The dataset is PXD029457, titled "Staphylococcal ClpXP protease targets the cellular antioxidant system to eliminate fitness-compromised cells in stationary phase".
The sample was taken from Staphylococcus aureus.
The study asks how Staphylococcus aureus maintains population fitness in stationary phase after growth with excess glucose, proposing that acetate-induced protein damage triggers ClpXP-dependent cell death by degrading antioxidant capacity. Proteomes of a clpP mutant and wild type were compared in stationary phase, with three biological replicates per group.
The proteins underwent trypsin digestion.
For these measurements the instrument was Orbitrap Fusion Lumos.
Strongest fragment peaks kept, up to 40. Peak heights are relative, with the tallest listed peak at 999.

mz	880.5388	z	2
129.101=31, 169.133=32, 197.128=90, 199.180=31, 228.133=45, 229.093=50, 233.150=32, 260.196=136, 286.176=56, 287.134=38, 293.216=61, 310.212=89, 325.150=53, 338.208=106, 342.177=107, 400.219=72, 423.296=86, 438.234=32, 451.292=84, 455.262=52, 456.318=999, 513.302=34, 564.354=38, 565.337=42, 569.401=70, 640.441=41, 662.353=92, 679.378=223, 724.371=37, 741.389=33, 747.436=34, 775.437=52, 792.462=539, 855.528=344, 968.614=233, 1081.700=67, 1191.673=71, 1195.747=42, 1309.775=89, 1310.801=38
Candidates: {"(-17.03)-QLLINNLISQAIPVIK": "99%"}
Formula: C82H142N20O22
Error: +1.3 ppm
Bonds covered: 10 of 15
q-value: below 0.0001
Observed mass: 1759.063 Da
Ion assignments:
ion	m/z
y(4)	456.318
b(7)	792.462
y(8)	855.528
y(9)	968.614
b(6)	679.378
y(2)	260.196
internal INN	342.177
b(3)	338.208
b(6)-NH3	662.353
a(2)	197.128
a(3)	310.212
y(12)	1309.775
a(4)	423.296
b(4)	451.292
internal ISQA	400.219
b(11)	1191.673
y(5)	569.401
y(10)	1081.700
b(7)-NH3	775.437
internal LINN	455.262
internal NN	229.093
internal IN	228.133
b(5)	565.337
y(11)	1195.747
y(6)	640.441
internal SQA	287.134
y(1)-H2O	129.101